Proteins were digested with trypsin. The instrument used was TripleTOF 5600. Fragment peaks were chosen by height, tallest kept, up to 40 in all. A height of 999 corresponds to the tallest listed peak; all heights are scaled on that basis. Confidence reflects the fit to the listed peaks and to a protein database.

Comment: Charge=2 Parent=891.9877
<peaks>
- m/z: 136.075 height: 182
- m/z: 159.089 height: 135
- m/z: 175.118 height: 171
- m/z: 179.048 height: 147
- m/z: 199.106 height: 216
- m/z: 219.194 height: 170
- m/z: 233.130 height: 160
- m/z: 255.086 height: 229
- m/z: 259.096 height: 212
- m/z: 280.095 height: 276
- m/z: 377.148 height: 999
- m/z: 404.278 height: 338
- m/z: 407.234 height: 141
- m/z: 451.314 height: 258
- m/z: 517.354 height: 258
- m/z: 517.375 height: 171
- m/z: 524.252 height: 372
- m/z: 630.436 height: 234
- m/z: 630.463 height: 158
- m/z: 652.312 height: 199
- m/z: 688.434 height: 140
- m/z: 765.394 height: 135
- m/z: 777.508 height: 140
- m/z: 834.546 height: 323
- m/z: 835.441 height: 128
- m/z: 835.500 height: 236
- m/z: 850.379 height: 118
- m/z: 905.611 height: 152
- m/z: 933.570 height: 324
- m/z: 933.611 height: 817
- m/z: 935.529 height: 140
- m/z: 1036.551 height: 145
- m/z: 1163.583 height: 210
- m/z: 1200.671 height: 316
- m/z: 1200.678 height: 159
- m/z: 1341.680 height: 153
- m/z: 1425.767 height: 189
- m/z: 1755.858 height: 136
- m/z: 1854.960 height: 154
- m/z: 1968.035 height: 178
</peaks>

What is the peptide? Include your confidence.
1. [+304.2054]-VIIFGVPGAFTPTC[+57.0215], 0.99

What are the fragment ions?
179.048 is y1 | 280.095 is y2 | 377.148 is y3 | 404.278 is b1 | 517.375 is b2 | 777.508 is b4 | 834.546 is b5 | 850.379 is y8 | 905.611 is a6 | 933.611 is b6

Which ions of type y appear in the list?
y1, y2, y3 and y8.

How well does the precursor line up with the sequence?
The theoretical value, m/z 891.9919, yields a relative error of -4.7 ppm.